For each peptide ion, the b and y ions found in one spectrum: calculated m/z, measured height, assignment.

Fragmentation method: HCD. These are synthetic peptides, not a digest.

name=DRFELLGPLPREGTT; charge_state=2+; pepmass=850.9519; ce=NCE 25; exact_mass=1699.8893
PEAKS
221.113;1 y2+,272.135;3 b2+
548.246;8 b4+,647.867;4 b11++
660.331;2 y6+,661.330;2 b5+
712.388;10 b12++,740.899;1 b13++
774.414;4 b6+,791.423;7 b14++
793.438;100 y14++,831.436;2 b7+
870.468;5 y8+,927.489;8 y9+
928.489;3 b8+,1040.573;3 y10+
1041.573;6 b9+,1153.658;6 y11+
1429.769;3 y13+

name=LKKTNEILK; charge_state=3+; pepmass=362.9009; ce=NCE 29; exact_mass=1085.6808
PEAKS
147.113;100 y1+,187.144;17 y3++
242.186;11 b2+,260.197;42 y2+
357.711;9 b6++,370.281;3 b3+
373.281;11 y3+,414.253;3 b7++
423.258;10 y7++,487.306;30 y8++
502.324;6 y4+,616.366;6 y5+
714.414;26 b6+,717.414;27 y6+
827.499;14 b7+,845.509;14 y7+

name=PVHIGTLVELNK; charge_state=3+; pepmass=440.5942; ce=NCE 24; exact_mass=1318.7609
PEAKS
131.081;1 y2++,147.113;8 y1+
197.128;3 b2+,224.139;2 b4++
252.145;1 y4++,252.650;11 b5++
261.156;17 y2+,301.679;21 y5++
303.174;19 b6++,334.187;22 b3+
358.221;7 y6++,359.716;21 b7++
374.240;30 y3+,408.745;2 y7++
409.250;8 b8++,447.271;8 b4+
473.771;7 b9++,493.798;1 y9++
503.282;100 y4+,504.293;28 b5+
530.313;1 b10++,562.327;3 y10++
587.335;24 b11++,602.351;89 y5+
605.341;40 b6+,611.861;4 y11++
715.435;16 y6+,718.425;43 b7+
816.483;5 y7+,817.493;7 b8+
873.504;5 y8+,946.536;5 b9+
986.588;1 y9+